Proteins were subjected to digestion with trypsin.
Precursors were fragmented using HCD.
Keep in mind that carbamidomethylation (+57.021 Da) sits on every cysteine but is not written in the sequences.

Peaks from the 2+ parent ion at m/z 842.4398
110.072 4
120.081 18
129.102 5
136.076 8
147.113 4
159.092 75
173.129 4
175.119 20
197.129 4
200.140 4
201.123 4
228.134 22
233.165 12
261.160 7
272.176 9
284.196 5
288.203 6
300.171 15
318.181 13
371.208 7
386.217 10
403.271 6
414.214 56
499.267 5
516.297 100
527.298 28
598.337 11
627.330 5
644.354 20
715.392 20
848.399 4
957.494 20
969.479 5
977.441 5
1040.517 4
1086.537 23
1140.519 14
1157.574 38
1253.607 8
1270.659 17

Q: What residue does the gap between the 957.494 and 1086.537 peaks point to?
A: Observed difference: 129.043. Matching residue: glutamate (E). Residue mass: 129.043.

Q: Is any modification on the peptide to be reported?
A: Yes. Modification(s): carbamylation on the N-terminus.

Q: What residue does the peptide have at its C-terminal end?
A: R, arginine.

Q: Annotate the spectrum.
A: 159.092 [W immonium], 175.119 [y1], 200.140 [a2], 228.134 [b2], 272.176 [internal LW-CO], 288.203 [y2], 300.171 [internal LW], 371.208 [internal WLA], 386.217 [a3], 414.214 [b3], 499.267 [y4-NH3], 516.297 [y4], 527.298 [b4], 598.337 [b5], 627.330 [y5-NH3], 644.354 [y5], 715.392 [y6], 957.494 [y8], 969.479 [b8], 1040.517 [b9], 1086.537 [y9], 1157.574 [y10], 1270.659 [y11]

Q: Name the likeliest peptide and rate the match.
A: [Carbamyl]-ALWLAENQAQPMLR - near certain, 99%